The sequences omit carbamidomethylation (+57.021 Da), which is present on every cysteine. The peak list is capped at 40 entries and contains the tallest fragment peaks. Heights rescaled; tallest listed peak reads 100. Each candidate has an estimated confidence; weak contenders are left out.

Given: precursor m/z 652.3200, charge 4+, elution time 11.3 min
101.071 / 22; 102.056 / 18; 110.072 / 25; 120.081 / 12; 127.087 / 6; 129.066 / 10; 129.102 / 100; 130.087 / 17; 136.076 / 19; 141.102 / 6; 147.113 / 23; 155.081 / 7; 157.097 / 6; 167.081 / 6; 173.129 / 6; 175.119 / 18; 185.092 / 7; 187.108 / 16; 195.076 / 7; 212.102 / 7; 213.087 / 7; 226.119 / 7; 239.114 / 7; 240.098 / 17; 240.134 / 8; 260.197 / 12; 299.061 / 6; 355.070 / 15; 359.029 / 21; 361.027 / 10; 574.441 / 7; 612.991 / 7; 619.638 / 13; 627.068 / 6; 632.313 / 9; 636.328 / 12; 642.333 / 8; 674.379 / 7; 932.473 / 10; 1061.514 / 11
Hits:
* QQQEKEM[Oxidation]KTTSPLEEEEREIK | strong
Modified residues: oxidation on M7 | Elemental formula: C107H180N30O43S | Matched intensity: 48% | Measured neutral mass: 2605.251 Da
Fragment assignments:
a1 101.071
E immonium 102.056
y1-H2O 129.102
y1-NH3 130.087
y1 147.113
b2-H2O 239.114
b2-NH3 240.098
y2 260.197
y10++ 636.328
y5 674.379
y7 932.473
y8 1061.514

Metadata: The sample analysed here came from Homo sapiens. Conditions of this sample: material: peripheral blood mononuclear cells; treatment: inflammatory stimulation plus dexamethasone; extract: nuclear proteins; method: Q Exactive LC-MS/MS. Digestion protease: trypsin. The data were collected using HCD fragmentation.